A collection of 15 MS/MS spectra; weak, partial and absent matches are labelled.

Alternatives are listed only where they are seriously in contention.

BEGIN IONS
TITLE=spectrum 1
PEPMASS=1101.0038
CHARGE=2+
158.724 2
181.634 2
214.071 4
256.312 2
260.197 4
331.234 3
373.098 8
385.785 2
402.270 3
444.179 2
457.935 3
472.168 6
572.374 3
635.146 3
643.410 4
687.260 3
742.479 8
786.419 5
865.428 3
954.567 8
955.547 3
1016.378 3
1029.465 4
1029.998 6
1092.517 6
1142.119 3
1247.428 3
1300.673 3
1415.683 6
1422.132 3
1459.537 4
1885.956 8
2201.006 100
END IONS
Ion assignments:
ion	m/z
y2+	260.197
y3+	331.234
y4+	402.270
y6+	572.374
y7+	643.410
y8+	742.479
y10+	954.567
y13+	1300.673
y14+	1415.683
y17++	865.428
y19+	1885.956
b4+	373.098
b5+	472.168
b10+	1016.378
b12+	1247.428
b14+	1459.537
p+	2201.006
Proposed sequence: [+27.9949]-DGDGVADKDDAC[+57.0215]PDVAGLAALK 0.85 / other 0.15
Stretches of unproven order: D1-D3, A6-K8, A11-C12, P13-D14, G17-L18, L21-K22

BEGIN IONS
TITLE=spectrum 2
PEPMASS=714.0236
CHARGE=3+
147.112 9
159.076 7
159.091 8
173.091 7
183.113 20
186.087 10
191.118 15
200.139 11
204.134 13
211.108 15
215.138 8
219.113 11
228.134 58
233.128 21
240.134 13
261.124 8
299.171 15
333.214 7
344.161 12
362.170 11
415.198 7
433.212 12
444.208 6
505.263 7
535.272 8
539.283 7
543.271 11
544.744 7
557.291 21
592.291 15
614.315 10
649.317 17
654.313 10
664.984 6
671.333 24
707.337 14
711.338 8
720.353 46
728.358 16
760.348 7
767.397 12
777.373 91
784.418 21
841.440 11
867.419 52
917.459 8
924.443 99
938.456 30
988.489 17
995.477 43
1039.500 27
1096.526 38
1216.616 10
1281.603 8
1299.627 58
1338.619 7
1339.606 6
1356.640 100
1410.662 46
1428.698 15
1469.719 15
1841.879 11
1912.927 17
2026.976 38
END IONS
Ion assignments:
ion	m/z
y1+	147.112
y3+	333.214
y4+	505.263
y5+	592.291
y7+	777.373
y8+	924.443
y9+	995.477
y10+	1096.526
y12+	1356.640
y13+	1469.719
y16+	1841.879
y17+	1912.927
y18+	2026.976
b2+	228.134
b3+	299.171
b6+	671.333
b7+	784.418
b11+	1216.616
y7-NH3+	760.348
y12-H2O+	1338.619
y12-NH3+	1339.606
b2-NH3+	211.108
b6-NH3+	654.313
b7-NH3+	767.397
a2+	200.139
internal-TA	173.091
internal-NA	186.087
internal-AF-CO	191.118
internal-AF	219.113
internal-PY-CO	233.128
internal-PY	261.124
internal-PYT-H2O	344.161
internal-PYT	362.170
internal-ADEK	444.208
Proposed sequence: INADEKLPYTAFANSD[+57.0215]SVK 0.70 / other 0.30

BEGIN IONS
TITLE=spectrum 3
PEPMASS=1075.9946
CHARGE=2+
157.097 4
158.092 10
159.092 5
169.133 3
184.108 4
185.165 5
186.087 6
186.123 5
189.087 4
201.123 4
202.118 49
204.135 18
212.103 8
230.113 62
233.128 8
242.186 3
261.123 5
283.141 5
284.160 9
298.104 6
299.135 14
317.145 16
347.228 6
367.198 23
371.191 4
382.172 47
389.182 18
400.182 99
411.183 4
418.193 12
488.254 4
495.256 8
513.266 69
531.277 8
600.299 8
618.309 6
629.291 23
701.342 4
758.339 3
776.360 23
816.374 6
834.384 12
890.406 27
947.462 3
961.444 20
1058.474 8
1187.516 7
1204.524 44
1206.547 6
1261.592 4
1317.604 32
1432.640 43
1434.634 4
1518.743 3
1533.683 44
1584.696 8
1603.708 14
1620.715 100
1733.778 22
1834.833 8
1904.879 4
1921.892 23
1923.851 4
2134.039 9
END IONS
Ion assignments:
ion	m/z
y2+	204.135
y3+	367.198
y5+	629.291
y6+	776.360
y7+	890.406
y8+	961.444
y10+	1204.524
y11+	1317.604
y12+	1432.640
y13+	1533.683
y14+	1620.715
y15+	1733.778
y16+	1834.833
y17+	1921.892
b2+	230.113
b3+	317.145
b4+	418.193
b5+	531.277
b6+	618.309
b8+	834.384
b9+	947.462
b12+	1261.592
y2-H2O+	186.123
y14-NH3+	1603.708
b2-H2O+	212.103
b3-H2O+	299.135
b4-H2O+	400.182
b5-H2O+	513.266
b6-H2O+	600.299
b7-H2O+	701.342
b8-H2O+	816.374
a2+	202.118
internal-NA-CO	158.092
internal-NA	186.087
internal-ST	189.087
internal-LS	201.123
Proposed sequence: [+57.0215]-TASTLSTDIENANFDFYGK 0.50 / other 0.50

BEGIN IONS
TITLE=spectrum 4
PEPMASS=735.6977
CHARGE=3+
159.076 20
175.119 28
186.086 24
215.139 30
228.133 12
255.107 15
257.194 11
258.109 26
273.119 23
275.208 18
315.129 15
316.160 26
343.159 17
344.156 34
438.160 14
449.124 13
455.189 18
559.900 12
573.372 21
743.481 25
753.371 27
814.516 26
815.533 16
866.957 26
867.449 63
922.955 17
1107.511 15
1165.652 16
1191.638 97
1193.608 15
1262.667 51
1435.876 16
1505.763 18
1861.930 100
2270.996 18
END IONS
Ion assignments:
ion	m/z
y2+	275.208
y5+	573.372
y7+	743.481
y8+	814.516
y11+	1191.638
y12+	1262.667
y14+	1505.763
y18+	1861.930
b2+	159.076
b3+	273.119
b4+	344.156
y18-NH3++	922.955
b3-H2O+	255.107
b5-H2O+	455.189
a4+	316.160
internal-NA	186.086
internal-NI	228.133
internal-AEG	258.109
internal-NAE	315.129
internal-VDQ	343.159
Proposed sequence: GTNAEGAVDQAS[+27.9949]FDAGIANIKK 0.85 / other 0.15
Stretches of unproven order: G1-T2, E5-V8, D9-Q10, S12-D14, G16-I17, A18-I20

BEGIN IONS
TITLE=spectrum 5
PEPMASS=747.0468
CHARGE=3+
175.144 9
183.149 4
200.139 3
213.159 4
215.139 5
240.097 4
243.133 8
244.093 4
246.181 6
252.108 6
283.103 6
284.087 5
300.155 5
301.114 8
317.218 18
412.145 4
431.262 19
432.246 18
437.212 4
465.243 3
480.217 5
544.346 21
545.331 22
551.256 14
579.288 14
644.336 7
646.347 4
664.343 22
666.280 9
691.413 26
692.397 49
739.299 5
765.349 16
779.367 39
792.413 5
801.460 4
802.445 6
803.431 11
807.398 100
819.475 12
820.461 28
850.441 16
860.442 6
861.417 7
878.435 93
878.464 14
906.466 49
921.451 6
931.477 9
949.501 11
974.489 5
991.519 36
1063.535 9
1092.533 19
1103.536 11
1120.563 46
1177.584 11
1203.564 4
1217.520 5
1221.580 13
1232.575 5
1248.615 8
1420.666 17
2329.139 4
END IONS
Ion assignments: none
Proposed sequence: no confident match

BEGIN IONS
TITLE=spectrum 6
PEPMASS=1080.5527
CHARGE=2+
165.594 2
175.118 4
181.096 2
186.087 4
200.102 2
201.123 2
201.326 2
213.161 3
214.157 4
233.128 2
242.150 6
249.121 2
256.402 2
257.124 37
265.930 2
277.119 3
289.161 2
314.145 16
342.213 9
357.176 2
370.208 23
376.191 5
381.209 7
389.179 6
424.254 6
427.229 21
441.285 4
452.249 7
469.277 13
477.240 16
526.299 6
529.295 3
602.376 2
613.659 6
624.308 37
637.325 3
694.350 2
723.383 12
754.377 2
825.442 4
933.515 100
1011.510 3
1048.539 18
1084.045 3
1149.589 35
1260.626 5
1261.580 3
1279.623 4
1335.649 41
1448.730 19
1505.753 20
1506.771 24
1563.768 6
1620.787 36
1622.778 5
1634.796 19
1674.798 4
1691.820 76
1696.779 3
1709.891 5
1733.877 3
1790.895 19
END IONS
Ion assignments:
ion	m/z
y1+	175.118
y2+	289.161
y3+	376.191
y4+	477.240
y5+	624.308
y6+	723.383
y8+	933.515
y9+	1048.539
y10+	1149.589
y11+	1335.649
y12+	1448.730
y13+	1505.753
y14+	1620.787
y15+	1691.820
y16+	1790.895
b3+	257.124
b4+	370.208
b5+	469.277
b9+	825.442
b10+	1011.510
y15-NH3+	1674.798
b5-NH3+	452.249
b7-H2O+	637.325
b8-H2O+	694.350
a4+	342.213
internal-AQ	200.102
internal-LV	213.161
internal-QL	242.150
internal-FT	249.121
internal-GLE[+57.0215]	357.176
Proposed sequence: GAQLVADGLE[+57.0215]TDPIVFTSNR 0.90
Stretches of unproven order: G1-Q3, P13-I14

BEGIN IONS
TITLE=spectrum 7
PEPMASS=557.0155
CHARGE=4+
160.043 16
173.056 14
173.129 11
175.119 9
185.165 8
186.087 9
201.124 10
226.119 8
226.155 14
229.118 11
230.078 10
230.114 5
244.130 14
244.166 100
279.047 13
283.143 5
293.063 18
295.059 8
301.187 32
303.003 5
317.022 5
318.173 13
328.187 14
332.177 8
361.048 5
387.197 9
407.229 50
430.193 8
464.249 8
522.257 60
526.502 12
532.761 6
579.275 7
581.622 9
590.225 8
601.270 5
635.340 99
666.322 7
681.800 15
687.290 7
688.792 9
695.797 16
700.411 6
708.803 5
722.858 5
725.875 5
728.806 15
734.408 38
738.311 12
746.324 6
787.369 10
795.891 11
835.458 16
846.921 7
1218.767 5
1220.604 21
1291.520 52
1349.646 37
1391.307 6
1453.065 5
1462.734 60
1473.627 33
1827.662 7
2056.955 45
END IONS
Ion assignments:
ion	m/z
y2+	244.166
y3+	407.229
y4+	522.257
y5+	635.340
y5++	318.173
y6+	734.408
y7+	835.458
y12++	725.875
b2+	244.130
b4+	430.193
b5+	590.225
b11+	1291.520
b12++	695.797
b13++	746.324
y2-H2O+	226.155
b2-H2O+	226.119
b12-NH3++	687.290
b13-H2O+	1473.627
internal-VT-CO	173.129
internal-GQ	186.087
internal-VT	201.124
internal-ID	229.118
internal-VID	328.187
Proposed sequence: DKEGC[+57.0215]GQDSKE[+57.0215]VTVIDYPK 0.30 / DKEGC[+57.0215]GQD[+57.0215]SKEVTVIDYPK 0.30 / DKEGC[+57.0215]GQDSK[+57.0215]EVTVIDYPK 0.10 / other 0.30
The peaks do not settle the modification site.

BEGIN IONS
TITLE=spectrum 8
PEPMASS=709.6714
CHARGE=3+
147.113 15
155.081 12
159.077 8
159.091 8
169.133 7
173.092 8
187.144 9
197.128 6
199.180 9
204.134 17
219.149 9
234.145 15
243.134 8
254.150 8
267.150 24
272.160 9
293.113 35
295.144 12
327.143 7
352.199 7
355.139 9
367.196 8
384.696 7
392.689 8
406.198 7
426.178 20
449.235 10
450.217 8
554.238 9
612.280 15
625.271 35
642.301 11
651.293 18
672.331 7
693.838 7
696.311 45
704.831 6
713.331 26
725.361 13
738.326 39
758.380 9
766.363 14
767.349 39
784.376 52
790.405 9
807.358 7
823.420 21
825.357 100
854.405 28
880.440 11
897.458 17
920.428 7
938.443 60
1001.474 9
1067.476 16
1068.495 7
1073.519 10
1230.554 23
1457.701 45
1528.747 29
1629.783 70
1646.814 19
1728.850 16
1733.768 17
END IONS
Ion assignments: none
Proposed sequence: no peptide assigned

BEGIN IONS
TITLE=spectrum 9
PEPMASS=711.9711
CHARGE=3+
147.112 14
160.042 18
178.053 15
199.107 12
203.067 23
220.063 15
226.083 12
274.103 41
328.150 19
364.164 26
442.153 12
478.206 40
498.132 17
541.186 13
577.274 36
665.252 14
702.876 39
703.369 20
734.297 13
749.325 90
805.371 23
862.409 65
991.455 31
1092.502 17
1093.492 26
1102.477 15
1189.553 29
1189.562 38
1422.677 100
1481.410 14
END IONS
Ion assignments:
ion	m/z
y1+	147.112
y3+	364.164
y4+	478.206
y5+	577.274
y6+	749.325
y7+	862.409
y8+	991.455
y9+	1092.502
y10+	1189.553
b2+	203.067
b3+	274.103
b5-NH3+	442.153
internal-PT	199.107
internal-PTE	328.150
Proposed sequence: SDAANENGDAPTEID[+57.0215]VNGC[+57.0215]K 0.75 / other 0.25

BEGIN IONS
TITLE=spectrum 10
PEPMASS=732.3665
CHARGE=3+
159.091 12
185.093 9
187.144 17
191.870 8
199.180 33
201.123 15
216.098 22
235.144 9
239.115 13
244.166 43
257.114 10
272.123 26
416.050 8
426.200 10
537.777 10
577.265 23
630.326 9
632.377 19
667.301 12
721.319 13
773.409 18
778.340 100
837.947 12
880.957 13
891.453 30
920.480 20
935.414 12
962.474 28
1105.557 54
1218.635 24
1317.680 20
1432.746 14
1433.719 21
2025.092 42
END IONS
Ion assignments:
ion	m/z
y2+	244.166
y5+	632.377
y7+	891.453
y9+	1105.557
y10+	1218.635
y11+	1317.680
y12+	1432.746
y13++	773.409
y16++	880.957
y17++	962.474
b3+	272.123
internal-SGA	216.098
Proposed sequence: GDVYSGAIDVIDVSD[+57.0215]PYKPK 0.70 / other 0.30

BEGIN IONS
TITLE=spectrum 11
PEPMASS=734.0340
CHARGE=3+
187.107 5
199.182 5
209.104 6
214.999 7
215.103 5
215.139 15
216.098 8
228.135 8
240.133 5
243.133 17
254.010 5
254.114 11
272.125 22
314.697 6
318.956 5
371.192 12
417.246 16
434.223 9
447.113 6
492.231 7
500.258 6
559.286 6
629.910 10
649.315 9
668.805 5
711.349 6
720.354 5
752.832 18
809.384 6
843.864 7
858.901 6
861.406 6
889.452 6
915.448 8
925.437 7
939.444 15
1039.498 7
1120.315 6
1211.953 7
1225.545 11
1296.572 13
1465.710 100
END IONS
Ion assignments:
ion	m/z
y4+	492.231
y8+	939.444
y11+	1225.545
y12+	1296.572
y14++	752.832
y16++	858.901
y17++	915.448
b2+	272.125
b3+	371.192
b7++	417.246
b2-H2O+	254.114
Proposed sequence: K[+27.9949]DVLIVHAAGNDGYNIDETK 0.25 / [+27.9949]-KDVLIVHAAGNDGYNIDETK 0.15 / other 0.60
The peaks do not settle the modification site.

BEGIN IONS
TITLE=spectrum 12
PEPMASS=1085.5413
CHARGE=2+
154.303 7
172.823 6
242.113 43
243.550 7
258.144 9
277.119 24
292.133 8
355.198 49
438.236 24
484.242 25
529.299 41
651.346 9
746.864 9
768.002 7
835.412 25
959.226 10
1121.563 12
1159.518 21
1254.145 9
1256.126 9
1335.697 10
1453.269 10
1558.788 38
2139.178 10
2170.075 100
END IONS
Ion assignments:
ion	m/z
y3+	438.236
y5+	651.346
y12+	1558.788
b2+	242.113
b3+	355.198
b4+	484.242
y2-NH3+	258.144
y13-NH3++	835.412
p+	2170.075
Proposed sequence: [+27.9949]-NVLEQPYKDQYLNVYQK 0.40 / other 0.60

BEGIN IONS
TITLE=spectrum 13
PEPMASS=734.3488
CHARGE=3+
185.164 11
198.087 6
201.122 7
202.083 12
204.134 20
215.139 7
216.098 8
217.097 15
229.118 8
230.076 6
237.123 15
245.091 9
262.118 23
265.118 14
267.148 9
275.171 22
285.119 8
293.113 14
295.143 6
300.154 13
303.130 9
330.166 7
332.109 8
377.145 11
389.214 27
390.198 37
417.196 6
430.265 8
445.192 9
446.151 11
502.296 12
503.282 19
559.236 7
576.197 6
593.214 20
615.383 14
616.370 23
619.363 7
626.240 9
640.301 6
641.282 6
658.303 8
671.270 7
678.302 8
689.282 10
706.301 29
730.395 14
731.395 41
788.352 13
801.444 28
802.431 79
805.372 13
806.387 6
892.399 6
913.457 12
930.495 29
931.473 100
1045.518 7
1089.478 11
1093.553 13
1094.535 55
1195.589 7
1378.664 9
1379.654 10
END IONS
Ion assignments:
ion	m/z
y2+	204.134
y3+	275.171
y4+	390.198
y5+	503.282
y6+	616.370
y7+	731.395
y8+	802.431
y9+	931.473
y10+	1094.535
y11+	1195.589
b2+	262.118
b3+	377.145
b5+	593.214
b6+	706.301
b7+	805.372
b8+	892.399
y9-H2O+	913.457
b2-NH3+	245.091
b5-NH3+	576.197
b6-NH3+	689.282
b7-NH3+	788.352
b10-H2O+	1089.478
internal-NT-H2O	198.087
internal-DI-CO	201.122
internal-SN	202.083
internal-NT	216.098
internal-DI	229.118
internal-ND	230.076
internal-TY-CO	237.123
internal-TY	265.118
internal-SNT-H2O	285.119
internal-YE	293.113
internal-ADL	300.154
internal-SNT	303.130
internal-TDI	330.166
internal-DTD	332.109
internal-DTDI	445.192
internal-NDTD	446.151
Proposed sequence: FNDTDIVSNTYEADLIN[+0.9840]AGK 0.98
Stretches of unproven order: F1-N2, T4-D5, G19-K20

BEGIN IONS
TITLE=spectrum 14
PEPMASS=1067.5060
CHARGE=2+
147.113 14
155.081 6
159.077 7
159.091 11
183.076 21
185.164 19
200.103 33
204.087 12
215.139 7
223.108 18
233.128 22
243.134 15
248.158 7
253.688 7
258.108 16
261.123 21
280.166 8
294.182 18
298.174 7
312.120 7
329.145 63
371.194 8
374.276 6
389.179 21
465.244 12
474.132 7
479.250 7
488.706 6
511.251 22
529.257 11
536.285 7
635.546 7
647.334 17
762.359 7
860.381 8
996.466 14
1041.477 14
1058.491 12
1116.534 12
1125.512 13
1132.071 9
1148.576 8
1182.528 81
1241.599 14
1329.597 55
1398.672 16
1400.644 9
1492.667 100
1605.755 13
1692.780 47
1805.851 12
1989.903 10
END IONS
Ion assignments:
ion	m/z
y1+	147.113
y2+	248.158
y5+	647.334
y6+	762.359
y8+	996.466
y9+	1125.512
y10+	1182.528
y11+	1329.597
y12+	1492.667
y13+	1605.755
y14+	1692.780
y15+	1805.851
b2+	200.103
b3+	329.145
b5+	529.257
b2-NH3+	183.076
b3-NH3+	312.120
b5-H2O+	511.251
p-H2O++	1058.491
internal-IT	215.139
internal-EI	243.134
internal-QE	258.108
internal-QEI	371.194
Proposed sequence: AQEISIYFGEFSDND[+57.0215]ITK 0.70 / other 0.30

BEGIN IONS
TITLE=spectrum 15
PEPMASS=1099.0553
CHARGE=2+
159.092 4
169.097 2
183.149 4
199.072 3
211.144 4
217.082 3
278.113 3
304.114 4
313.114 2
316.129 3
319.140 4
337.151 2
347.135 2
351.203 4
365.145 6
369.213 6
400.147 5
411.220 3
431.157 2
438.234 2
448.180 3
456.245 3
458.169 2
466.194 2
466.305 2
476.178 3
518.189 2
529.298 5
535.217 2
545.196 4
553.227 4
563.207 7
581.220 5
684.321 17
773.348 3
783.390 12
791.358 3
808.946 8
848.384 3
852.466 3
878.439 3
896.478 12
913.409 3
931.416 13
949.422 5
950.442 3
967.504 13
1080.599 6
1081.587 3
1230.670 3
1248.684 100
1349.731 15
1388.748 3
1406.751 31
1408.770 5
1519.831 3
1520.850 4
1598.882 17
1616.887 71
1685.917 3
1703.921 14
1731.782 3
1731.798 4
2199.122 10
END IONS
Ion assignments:
ion	m/z
y3+	411.220
y5+	684.321
y6+	783.390
y7+	896.478
y8+	967.504
y9+	1080.599
y11+	1248.684
y12+	1349.731
y13+	1406.751
y14+	1519.831
y15+	1616.887
y15++	808.946
y16+	1703.921
y16++	852.466
b3+	278.113
b4+	365.145
b6+	581.220
b8+	791.358
b9+	848.384
b10+	949.422
y11-H2O+	1230.670
y13-H2O+	1388.748
y15-H2O+	1598.882
y16-H2O+	1685.917
b4-H2O+	347.135
b5-H2O+	476.178
b6-H2O+	563.207
b8-H2O+	773.348
b10-H2O+	931.416
a4+	337.151
a6+	553.227
internal-PA	169.097
internal-PL-CO	183.149
internal-SE-H2O	199.072
internal-PL	211.144
internal-SE	217.082
internal-SES	304.114
internal-PLGT	369.213
internal-ALVD[+57.0215]	456.245
internal-PALAL	466.305
Proposed sequence: GGYSESPLGTPALALVD[+57.0215]TYTK 0.75 / other 0.25

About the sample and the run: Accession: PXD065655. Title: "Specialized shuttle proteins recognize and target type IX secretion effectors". Derived from Flavobacterium johnsoniae. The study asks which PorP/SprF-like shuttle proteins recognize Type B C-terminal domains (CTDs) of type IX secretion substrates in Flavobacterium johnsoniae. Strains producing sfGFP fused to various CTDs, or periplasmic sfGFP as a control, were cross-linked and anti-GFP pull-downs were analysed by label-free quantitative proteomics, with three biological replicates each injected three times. Enzyme used for proteolysis: trypsin. The instrument in this experiment was Q Exactive Plus. These are deconvoluted peaks, so an ion of higher charge, the precursor included, can appear at its 1+ m/z.